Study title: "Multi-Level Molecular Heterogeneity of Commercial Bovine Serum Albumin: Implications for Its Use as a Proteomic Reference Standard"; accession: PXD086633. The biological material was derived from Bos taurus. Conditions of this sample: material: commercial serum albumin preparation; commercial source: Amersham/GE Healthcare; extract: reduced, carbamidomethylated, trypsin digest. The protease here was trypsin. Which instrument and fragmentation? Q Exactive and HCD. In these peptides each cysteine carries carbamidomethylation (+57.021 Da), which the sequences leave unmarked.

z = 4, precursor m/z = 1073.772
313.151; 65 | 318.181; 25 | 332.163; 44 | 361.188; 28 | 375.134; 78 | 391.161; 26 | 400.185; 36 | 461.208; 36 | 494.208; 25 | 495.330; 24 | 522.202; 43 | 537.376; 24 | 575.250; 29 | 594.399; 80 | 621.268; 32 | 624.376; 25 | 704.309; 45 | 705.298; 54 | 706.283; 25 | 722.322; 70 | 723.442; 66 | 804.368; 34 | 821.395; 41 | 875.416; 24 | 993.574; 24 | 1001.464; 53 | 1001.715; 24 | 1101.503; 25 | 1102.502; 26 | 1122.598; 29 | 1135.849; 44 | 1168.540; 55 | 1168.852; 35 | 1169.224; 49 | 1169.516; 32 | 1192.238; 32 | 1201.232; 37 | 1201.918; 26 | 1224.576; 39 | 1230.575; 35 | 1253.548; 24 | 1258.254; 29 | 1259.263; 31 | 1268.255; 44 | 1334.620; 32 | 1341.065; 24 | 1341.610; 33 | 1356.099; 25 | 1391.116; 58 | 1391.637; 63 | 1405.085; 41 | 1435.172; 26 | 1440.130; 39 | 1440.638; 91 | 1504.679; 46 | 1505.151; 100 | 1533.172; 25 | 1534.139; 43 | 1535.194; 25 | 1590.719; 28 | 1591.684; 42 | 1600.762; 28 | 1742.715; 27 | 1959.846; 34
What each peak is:
332.163,b3
461.208,b4
575.250,b5
722.322,b6
821.395,b7
1101.503,b19++
1440.130,b25++
1504.679,b26++
1533.172,b27++
1201.232,b32+++
704.309,b6-H2O
705.298,b6-NH3
804.368,b7-NH3
318.181,int. FVA
361.188,int. NFV
375.134,int. MEN
391.161,int. ENF
522.202,int. MENF
537.376,int. PKLVV
1440.638,b25++ isotope
Assignment: TVMENFVAFVDKCCAADDKEACFAVEGPKLVVSTQTALA - probable
Mods: only the fixed ones; Elemental formula: C186H295N47O61S4; Theoretical neutral mass: 4291.0309 Da; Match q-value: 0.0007; Protein match: Albumin (ALB, P02769); Precursor neutral mass: 4291.059 Da